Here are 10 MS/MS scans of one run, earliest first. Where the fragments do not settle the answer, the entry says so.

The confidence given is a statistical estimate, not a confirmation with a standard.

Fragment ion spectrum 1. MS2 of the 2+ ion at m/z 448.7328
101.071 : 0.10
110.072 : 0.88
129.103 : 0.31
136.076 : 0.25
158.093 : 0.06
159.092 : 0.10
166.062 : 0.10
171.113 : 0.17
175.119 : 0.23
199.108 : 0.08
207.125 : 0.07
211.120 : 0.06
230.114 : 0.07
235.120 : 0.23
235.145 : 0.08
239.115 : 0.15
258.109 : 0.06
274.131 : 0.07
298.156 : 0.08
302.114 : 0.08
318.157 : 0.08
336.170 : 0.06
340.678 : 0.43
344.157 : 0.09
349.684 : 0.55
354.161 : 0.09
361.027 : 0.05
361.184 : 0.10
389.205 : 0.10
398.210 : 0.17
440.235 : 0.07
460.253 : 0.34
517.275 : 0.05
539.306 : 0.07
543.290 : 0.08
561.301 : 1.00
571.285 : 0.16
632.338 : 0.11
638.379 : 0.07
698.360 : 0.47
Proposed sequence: THPISGER 65%; or something else 35%
Interpreted peaks:
imm(H): 110.072
y1-NH3: 158.093
y1: 175.119
int(HP-CO): 207.125
a2: 211.120
int(HP): 235.120
b2: 239.115
b3-H2O: 318.157
b3: 336.170
y3-NH3: 344.157
y3: 361.184
y7-H2O++: 389.205
y7++: 398.210
y5-H2O: 543.290
y5: 561.301

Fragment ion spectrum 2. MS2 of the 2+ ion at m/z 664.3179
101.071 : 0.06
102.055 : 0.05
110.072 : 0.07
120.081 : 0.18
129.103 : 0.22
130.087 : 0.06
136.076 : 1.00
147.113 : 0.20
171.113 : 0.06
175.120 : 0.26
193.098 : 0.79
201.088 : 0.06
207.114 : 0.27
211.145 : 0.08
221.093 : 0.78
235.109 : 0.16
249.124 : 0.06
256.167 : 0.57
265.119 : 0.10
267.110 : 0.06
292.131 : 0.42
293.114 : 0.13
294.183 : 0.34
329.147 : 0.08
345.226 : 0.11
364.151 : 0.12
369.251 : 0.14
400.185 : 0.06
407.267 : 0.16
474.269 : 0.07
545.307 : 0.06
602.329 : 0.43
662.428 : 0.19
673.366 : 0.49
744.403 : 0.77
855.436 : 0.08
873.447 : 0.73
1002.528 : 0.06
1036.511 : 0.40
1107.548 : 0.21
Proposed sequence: unassigned

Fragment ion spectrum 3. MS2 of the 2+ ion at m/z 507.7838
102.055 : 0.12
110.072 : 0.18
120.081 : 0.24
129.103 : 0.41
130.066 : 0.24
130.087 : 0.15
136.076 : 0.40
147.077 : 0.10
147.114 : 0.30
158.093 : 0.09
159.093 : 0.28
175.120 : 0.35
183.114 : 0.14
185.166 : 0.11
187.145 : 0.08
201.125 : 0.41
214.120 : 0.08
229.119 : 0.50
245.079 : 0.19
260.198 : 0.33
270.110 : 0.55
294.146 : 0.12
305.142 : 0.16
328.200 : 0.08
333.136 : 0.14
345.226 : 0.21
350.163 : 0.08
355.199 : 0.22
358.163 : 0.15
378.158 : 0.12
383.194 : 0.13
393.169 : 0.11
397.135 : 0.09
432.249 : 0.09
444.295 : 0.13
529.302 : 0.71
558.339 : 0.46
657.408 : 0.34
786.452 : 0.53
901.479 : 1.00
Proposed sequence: none found

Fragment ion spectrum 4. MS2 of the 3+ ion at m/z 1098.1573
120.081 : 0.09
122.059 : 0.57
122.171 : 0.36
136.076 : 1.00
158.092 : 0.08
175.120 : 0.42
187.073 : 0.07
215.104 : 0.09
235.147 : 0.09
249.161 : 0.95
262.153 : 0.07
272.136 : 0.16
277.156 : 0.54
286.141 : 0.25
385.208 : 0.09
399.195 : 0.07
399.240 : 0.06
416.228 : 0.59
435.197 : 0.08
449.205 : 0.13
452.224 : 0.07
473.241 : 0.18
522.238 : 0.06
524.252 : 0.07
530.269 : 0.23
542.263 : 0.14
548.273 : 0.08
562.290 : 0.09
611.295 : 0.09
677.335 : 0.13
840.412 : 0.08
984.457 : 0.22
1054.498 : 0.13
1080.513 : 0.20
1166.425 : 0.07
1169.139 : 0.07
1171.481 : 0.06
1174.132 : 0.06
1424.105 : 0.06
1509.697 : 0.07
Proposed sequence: unassigned

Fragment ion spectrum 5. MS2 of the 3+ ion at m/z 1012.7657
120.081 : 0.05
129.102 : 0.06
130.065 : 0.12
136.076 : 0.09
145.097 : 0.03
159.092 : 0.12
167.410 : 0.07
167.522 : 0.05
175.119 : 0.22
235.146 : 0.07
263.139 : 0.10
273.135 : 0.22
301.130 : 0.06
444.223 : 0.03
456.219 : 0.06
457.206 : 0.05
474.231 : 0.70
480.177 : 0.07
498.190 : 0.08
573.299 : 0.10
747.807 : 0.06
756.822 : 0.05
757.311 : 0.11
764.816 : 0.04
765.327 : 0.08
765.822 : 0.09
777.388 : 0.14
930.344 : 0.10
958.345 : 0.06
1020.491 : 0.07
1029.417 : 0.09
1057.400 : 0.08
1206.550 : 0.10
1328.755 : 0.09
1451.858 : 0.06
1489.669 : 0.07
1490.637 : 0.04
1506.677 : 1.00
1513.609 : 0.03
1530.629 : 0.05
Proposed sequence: no confident match

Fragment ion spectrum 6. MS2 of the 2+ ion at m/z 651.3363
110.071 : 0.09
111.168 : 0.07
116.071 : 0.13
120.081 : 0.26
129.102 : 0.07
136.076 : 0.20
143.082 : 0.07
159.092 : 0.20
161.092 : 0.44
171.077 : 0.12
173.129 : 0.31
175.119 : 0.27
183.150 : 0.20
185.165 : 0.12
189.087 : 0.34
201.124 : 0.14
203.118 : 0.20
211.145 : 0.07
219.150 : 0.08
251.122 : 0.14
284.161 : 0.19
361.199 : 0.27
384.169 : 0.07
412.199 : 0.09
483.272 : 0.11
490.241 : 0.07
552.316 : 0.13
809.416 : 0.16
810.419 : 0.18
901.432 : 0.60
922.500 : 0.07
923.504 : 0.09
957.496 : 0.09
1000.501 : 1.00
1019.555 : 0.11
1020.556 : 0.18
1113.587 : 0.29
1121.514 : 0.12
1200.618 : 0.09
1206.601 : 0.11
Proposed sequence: unidentified

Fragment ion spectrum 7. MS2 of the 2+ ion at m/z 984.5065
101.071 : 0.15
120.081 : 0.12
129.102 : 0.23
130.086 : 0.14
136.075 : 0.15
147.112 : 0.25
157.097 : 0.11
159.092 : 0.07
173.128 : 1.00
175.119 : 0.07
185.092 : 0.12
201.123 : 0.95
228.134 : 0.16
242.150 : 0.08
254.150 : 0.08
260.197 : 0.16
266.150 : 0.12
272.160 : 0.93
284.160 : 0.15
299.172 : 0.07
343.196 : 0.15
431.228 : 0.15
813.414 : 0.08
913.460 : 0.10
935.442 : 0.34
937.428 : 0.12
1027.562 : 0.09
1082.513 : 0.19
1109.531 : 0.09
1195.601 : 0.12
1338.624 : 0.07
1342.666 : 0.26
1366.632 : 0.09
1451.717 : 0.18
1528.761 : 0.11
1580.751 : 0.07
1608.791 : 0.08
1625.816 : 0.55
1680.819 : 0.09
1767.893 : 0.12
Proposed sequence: no confident match

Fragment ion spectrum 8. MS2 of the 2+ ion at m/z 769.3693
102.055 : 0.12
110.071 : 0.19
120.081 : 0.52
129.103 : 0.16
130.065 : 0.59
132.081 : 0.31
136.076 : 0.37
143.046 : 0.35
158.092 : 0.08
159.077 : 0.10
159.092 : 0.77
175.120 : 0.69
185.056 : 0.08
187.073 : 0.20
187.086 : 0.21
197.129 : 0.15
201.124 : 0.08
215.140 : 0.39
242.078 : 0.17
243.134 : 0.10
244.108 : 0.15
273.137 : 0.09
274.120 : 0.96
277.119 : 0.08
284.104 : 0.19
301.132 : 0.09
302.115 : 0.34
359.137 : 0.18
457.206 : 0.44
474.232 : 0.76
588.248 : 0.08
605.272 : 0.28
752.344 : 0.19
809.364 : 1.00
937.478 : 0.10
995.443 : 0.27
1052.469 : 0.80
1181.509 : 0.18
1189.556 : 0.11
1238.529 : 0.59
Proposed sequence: no confident match

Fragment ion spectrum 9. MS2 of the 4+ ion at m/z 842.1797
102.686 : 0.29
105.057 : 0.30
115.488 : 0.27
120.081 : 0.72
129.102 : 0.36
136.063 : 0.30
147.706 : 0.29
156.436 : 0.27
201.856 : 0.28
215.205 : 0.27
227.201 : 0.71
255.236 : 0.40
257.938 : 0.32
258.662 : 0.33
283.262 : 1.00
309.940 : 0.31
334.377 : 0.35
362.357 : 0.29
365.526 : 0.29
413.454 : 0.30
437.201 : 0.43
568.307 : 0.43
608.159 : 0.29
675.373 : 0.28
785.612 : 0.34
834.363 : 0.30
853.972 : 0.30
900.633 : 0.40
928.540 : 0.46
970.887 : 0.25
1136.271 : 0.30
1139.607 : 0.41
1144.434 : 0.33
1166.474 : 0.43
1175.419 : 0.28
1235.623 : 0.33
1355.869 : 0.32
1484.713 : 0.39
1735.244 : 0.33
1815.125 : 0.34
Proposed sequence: not identified

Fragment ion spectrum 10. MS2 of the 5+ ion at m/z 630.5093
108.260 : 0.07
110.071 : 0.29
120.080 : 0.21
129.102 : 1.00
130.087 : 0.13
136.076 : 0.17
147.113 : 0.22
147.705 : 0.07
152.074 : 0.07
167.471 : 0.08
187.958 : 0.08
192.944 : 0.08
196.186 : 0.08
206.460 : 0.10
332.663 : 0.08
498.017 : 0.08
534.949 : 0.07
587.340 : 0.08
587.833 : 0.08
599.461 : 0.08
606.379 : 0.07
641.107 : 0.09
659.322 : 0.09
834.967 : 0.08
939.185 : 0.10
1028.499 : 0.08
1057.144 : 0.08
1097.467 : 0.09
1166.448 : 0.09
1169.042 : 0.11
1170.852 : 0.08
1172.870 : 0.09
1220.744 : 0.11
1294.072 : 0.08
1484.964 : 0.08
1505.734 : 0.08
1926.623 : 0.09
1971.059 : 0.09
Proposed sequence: unassigned

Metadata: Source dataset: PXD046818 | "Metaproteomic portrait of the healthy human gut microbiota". Experimental condition: organism: human gut metagenome; material: feces; clinical group: healthy. The proteins underwent trypsin digestion. The instrument was orbitrap, and the fragmentation method was HCD.